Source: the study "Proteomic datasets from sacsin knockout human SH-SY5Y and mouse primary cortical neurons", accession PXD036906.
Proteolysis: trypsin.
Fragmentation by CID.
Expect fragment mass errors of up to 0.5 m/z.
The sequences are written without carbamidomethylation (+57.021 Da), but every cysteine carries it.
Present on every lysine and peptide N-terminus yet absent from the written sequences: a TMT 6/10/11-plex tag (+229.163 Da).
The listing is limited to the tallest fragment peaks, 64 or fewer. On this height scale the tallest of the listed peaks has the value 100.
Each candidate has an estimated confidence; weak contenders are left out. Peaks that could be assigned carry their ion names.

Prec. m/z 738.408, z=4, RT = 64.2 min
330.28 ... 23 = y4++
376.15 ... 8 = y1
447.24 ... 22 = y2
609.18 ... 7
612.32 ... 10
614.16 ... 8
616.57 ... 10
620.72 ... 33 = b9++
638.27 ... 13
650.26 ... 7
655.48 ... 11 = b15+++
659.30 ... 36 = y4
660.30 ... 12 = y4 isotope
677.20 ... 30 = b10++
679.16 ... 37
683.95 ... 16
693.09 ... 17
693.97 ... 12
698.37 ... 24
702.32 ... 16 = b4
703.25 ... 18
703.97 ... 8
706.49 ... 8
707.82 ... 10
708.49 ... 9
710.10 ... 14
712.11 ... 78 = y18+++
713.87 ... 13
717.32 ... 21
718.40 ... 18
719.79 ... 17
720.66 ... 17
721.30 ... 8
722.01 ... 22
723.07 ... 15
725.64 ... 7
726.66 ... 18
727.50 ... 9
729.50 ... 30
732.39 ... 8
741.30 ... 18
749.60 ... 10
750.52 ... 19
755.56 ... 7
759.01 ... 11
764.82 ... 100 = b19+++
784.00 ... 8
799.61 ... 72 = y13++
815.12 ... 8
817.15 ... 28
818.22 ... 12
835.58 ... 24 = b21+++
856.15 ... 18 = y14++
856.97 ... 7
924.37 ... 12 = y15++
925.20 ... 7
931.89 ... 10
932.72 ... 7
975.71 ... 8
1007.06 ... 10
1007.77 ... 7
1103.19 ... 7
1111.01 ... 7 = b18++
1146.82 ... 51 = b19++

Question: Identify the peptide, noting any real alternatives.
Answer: EMLVDGQTHLVLIREEAGAPDAK
Probability correct: 99%

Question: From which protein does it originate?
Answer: Arf-GAP with GTPase, ANK repeat and PH domain-containing protein 2 (Agap2, Q3UHD9), residues 439 to 461.

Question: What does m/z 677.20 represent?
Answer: m/z 677.20: b10++, the first 10 residues (EMLVDGQTHL), charge 2+.

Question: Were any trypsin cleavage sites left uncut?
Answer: missed=1; after R14.

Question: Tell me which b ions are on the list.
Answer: b4, b9, b10, b15, b18, b19 and b21.